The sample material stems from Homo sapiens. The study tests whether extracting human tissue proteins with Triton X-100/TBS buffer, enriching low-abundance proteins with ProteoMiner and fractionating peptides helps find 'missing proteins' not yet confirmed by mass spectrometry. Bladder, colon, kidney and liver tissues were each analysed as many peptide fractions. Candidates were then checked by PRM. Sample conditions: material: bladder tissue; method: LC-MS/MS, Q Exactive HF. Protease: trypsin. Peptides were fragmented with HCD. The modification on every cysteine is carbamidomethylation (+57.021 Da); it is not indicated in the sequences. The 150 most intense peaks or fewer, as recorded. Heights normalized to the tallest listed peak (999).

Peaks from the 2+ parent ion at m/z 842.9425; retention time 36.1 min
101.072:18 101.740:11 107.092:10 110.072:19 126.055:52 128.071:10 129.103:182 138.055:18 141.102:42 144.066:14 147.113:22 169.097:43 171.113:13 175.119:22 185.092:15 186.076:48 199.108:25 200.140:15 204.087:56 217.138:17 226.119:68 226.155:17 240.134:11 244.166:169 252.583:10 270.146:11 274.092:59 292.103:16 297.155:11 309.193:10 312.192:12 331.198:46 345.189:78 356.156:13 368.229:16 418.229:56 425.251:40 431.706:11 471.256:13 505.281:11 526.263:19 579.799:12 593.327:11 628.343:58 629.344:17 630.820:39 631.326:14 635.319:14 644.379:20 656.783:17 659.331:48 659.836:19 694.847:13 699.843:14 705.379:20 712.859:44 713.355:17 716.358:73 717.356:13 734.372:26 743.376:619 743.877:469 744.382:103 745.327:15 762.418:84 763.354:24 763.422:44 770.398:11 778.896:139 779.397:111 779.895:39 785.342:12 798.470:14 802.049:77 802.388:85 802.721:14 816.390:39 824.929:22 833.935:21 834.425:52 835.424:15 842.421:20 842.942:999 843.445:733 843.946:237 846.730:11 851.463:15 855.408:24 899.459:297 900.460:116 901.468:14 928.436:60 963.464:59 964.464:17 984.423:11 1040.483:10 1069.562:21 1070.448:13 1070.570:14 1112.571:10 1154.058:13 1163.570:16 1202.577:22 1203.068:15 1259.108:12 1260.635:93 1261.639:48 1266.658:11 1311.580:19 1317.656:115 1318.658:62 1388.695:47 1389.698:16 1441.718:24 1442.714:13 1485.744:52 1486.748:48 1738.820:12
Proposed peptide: KAPAGPSLEETSVSSPK (0.99)
Modifications: none | Mass error: +1.5 ppm | Share of listed intensity explained: 71% | Backbone bonds with an ion: 13 of 16 | Protein: HEAT repeat-containing protein 6 (HEATR6, Q6AI08) | Neutral mass: 1683.870 Da
Annotation:
147.11  y1
244.17  y2
331.20  y3
418.23  y4
705.38  y7
834.43  y8
963.46  y9
1163.57  y11
1260.64  y12
630.82  y12(2+)
1317.66  y13
659.33  y13(2+)
1388.70  y14
694.85  y14(2+)
1485.74  y15
743.38  y15(2+)
778.90  y16(2+)
200.14  b2
368.23  b4
425.25  b5
851.46  b9
1441.72  b15
129.10  y1-18
226.16  y2-18
734.37  y15-18(2+)
505.28  b6-17
833.94  precursor-18(2+)
842.94  precursor(2+)
141.10  internal AP-28
169.10  internal AP
185.09  internal PS
226.12  internal PAG
240.13  internal APA
297.16  internal APAG
631.33  y12(2+)+i
659.84  y13(2+)+i
743.88  y15(2+)+i
744.38  y15(2+)+2i
779.40  y16(2+)+i
779.90  y16(2+)+2i
835.42  y8+i
843.45  precursor(2+)+i
843.95  precursor(2+)+2i
964.46  y9+i
1261.64  y12+i
1318.66  y13+i
1389.70  y14+i
1442.71  b15+i
1486.75  y15+i